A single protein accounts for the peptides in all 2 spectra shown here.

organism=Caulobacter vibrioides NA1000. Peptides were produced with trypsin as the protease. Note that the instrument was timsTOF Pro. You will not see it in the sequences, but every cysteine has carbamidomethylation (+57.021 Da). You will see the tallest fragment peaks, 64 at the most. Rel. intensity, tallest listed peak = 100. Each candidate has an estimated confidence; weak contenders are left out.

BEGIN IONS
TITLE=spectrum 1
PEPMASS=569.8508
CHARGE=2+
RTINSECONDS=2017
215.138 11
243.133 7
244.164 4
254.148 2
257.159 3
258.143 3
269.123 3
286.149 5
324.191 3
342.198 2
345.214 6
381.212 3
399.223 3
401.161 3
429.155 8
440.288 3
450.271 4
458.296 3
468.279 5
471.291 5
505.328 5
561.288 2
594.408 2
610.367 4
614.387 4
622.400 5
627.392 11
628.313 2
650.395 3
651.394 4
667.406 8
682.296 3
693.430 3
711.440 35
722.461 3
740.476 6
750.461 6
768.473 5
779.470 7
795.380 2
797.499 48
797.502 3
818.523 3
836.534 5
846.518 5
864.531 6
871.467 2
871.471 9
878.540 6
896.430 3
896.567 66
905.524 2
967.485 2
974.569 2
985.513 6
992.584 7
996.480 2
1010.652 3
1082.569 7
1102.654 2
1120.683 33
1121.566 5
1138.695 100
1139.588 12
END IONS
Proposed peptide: EIVGIRPVQK
Est. probability: 0.99
Could also be: none
Labelled peaks: 215.138 (a2) | 243.133 (b2) | 257.159 (y2-H2O) | 258.143 (y2-NH3) | 324.191 (b3-H2O) | 342.198 (b3) | 381.212 (b4-H2O) | 399.223 (b4) | 471.291 (y4) | 505.328 (y9++) | 610.367 (y5-NH3) | 627.392 (y5) | 650.395 (b6-H2O) | 740.476 (y6) | 797.499 (y7) | 836.534 (a8) | 846.518 (b8-H2O) | 864.531 (b8) | 896.567 (y8) | 974.569 (b9-H2O) | 992.584 (b9) | 1138.695 (p)

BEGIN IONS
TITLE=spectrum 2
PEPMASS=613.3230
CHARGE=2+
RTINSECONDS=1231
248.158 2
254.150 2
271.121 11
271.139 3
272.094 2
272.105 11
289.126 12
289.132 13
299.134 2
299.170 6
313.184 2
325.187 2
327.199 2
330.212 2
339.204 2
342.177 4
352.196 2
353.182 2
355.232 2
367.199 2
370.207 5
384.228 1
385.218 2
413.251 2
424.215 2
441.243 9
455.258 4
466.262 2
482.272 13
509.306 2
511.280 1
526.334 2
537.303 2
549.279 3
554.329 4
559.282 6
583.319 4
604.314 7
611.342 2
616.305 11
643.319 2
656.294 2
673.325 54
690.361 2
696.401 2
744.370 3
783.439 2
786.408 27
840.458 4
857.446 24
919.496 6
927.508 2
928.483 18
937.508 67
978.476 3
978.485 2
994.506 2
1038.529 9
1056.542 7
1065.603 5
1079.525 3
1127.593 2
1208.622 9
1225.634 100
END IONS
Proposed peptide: CKPGSITPHTK
Est. probability: 0.99
Could also be: none
Labelled peaks: 248.158 (y2) | 271.121 (b2-H2O) | 272.105 (b2-NH3) | 289.132 (b2) | 370.207 (internal KPGS) | 385.218 (y3) | 482.272 (y4) | 583.319 (y5) | 604.314 (p-H2O++) | 643.319 (b6) | 696.401 (y6) | 744.370 (b7) | 783.439 (y7) | 840.458 (y8) | 919.496 (y9-H2O) | 937.508 (y9) | 978.485 (b9) | 1065.603 (y10) | 1079.525 (b10) | 1225.634 (p)

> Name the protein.
Elongation factor Tu (tufA, Q99QM0).

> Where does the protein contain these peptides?
EIVGIRPVQK (246-255), CKPGSITPHTK (296-306).

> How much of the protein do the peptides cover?
Coverage 5% (21/396 residues).